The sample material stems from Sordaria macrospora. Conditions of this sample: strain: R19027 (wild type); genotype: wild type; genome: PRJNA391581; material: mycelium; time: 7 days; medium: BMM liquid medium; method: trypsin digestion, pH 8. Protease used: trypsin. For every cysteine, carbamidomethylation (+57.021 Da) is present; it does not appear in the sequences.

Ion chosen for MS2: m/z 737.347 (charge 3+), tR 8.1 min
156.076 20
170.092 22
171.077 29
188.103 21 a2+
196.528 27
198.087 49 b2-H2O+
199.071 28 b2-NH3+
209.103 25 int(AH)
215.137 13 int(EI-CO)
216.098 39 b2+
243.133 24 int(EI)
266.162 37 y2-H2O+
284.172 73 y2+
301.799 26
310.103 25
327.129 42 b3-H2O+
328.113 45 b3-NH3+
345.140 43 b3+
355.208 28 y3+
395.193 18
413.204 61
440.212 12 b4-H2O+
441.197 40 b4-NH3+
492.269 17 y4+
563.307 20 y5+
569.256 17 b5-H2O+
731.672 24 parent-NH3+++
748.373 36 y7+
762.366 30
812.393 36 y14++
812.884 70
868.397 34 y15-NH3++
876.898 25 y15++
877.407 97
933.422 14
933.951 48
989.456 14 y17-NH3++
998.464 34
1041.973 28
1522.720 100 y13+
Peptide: QSEIETPDRYNEGQAHAHK (99%)
Modified residues: none
Calculated mass: 2209.0148 Da
Share of listed intensity explained: 61%
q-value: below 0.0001
Protein match: Uncharacterized protein (SMACR_05766, A0A8S8ZQQ4)
Measured neutral mass: 2209.019 Da
Order not shown by the fragments: Q1-S2, P7-E12, G13-Q14, H18-K19